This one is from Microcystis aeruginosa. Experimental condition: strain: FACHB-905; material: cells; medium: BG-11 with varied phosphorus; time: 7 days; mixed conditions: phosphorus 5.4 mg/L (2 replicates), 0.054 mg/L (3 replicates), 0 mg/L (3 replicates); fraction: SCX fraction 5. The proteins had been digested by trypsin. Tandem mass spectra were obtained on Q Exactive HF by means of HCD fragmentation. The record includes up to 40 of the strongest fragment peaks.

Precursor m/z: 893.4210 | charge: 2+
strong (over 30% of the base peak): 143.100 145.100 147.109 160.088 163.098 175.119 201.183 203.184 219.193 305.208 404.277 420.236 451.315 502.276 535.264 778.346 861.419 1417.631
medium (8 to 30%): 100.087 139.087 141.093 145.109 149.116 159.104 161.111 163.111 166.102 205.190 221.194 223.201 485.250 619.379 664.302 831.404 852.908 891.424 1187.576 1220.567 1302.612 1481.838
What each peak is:
ion	m/z
y1	175.119
cleaved tag	305.208
b1	420.236
y4-CH4SO	502.276
b2	535.264
b3	664.302
b4	778.346
y7-CH4SO	831.404
precursor-CH4SO++	861.419
b5	891.424
y10-CH4SO	1187.576
b8	1220.567
Putative peptide: (itraq8)-DDENINSQPFM(ox)R [99%]
Modified residues: an iTRAQ 8-plex tag on the N-terminus and oxidation on M11; Calculated mass: 1784.8306 Da; Precursor error: -1.8 ppm; Share of listed intensity explained: 34%; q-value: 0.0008; Protein's organism: Microcystis aeruginosa; Residues whose order the peaks leave open: N6-Q8, P9-M11